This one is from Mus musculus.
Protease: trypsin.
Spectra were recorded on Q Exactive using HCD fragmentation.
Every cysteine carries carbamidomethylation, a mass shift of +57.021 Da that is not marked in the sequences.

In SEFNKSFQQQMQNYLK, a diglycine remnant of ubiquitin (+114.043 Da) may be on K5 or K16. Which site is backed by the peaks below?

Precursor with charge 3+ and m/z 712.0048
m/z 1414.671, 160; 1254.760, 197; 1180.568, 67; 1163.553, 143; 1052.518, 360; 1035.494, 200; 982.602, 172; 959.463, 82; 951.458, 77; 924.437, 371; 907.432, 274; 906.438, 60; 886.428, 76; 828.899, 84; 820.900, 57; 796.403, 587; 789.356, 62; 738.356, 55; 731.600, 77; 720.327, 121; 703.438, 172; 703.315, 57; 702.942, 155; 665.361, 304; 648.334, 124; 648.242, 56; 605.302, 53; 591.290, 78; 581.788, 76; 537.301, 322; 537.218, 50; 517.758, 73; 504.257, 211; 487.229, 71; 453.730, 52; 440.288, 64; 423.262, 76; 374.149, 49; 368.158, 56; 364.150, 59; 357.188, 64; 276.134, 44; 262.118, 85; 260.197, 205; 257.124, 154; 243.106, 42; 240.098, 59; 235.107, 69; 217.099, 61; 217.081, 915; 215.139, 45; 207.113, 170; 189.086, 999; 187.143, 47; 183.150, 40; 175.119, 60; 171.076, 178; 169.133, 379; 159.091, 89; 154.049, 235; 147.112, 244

K5 bears the modification, and the peptide is SEFNK(gg)SFQQQMQNYLK. K5 accounts for y5 at 665.361, y6 at 796.403 and y8 at 1052.518, which K16 cannot do.

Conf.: 99%
Ions assigned:
- 147.112: y1
- 260.197: y2
- 423.262: y3
- 537.301: y4
- 665.361: y5
- 796.403: y6
- 1052.518: y8
- 1180.568: y9
- 1414.671: y11
- 828.899: y12 2+
- 959.463: y14 2+
- 217.081: b2
- 364.150: b3
- 720.327: b5
- 648.334: y5-NH3
- 907.432: y7-NH3
- 1035.494: y8-NH3
- 1163.553: y9-NH3
- 789.356: b6-H2O
- 189.086: a2
- 207.113: internal-SF-CO
- 235.107: internal-SF
- 243.106: internal-QN
- 257.124: internal-QQ
- 262.118: internal-FN
- 276.134: internal-FQ
- 357.188: internal-NK(gg)
- 374.149: internal-MQN
- 504.257: internal-FNK(gg)
- 591.290: internal-FNK(gg)S
- 605.302: internal-K(gg)SFQ